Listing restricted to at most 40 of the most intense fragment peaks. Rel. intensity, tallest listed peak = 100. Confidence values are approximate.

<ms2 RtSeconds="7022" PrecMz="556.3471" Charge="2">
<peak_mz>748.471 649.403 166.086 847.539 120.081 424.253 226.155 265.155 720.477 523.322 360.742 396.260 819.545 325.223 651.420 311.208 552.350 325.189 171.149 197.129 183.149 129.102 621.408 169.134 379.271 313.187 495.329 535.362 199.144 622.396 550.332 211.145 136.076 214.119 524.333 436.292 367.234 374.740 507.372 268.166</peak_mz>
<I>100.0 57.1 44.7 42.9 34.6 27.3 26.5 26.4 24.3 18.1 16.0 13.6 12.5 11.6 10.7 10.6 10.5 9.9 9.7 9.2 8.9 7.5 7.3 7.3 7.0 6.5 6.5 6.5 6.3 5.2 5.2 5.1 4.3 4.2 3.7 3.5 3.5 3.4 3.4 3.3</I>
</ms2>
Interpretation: VPKPIGGVVVF (almost certain, 99%)
Chemical formula: C55H90N12O12 | Mass error: -0.4 ppm | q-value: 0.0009 | Protein: Cleavage and polyadenylation specificity factor subunit 1 (CPSF1, Q10570) | Position in protein: 271-281 | Taxon: Homo sapiens | Precursor neutral mass: 1110.680 Da
Fragment matches:
120.081	imm(F)
166.086	y1
169.134	a2
171.149	int. VV-CO
183.149	int. PI-CO
197.129	b2
199.144	int. VV
211.145	int. PI
214.119	int. GGV
226.155	int. PK
265.155	y2
268.166	int. PIG
313.187	int. GGVV
325.189	int. PIGG
325.223	b3
374.740	b8^2
396.260	int. KPIG
424.253	int. PIGGV
436.292	int. PKPI
523.322	int. PIGGVV
535.362	b5
550.332	int. PKPIGG
621.408	a7
649.403	b7
720.477	a8
748.471	b8
819.545	a9
847.539	b9

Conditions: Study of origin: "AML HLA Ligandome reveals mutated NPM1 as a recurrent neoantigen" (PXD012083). The sample derives from Homo sapiens. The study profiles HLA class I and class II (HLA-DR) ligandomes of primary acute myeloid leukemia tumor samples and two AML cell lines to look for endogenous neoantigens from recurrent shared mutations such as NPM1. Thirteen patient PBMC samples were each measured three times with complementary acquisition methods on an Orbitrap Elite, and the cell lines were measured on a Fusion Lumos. No enzymatic digestion preceded the measurement of these peptides. Fragmented using HCD.